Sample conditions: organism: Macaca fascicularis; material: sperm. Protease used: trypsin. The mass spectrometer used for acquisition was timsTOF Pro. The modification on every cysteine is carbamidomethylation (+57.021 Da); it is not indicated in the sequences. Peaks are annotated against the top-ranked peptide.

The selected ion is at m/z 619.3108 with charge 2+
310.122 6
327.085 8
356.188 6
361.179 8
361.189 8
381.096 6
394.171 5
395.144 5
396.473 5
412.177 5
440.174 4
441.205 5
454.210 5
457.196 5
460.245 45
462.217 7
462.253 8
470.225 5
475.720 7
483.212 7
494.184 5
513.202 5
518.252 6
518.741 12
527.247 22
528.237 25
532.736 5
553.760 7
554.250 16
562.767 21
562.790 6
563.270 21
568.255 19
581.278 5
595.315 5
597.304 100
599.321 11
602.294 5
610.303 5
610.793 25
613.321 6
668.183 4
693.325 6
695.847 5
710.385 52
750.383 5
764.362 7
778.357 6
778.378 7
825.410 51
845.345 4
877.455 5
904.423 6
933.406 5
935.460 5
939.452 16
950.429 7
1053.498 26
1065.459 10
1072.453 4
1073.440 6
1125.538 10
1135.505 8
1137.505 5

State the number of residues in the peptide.
11 residues long.

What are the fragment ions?
361.179: y(3), 460.245: y(4), 597.304: y(5), 710.385: y(6), 825.410: y(7), 939.452: y(8), 470.225: y(8)++, 1053.498: y(9), 527.247: y(9)++, 562.767: y(10)++, 528.237: b(5), 778.378: b(7), 518.252: y(9)-H2O++, 518.741: y(9)-NH3++, 553.760: y(10)-H2O++, 554.250: y(10)-NH3++, 750.383: a(7), 610.303: precursor-H2O++, 610.793: precursor-NH3++, 457.196: int(NNDI), 563.270: y(10)++ isotope

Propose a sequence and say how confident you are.
LANNDIHVADR (99%)

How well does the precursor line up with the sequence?
m/z (calc) = 619.3178; error = -11.3 ppm.

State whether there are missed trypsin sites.
No.

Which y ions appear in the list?
y3, y4, y5, y6, y7, y8, y9 and y10.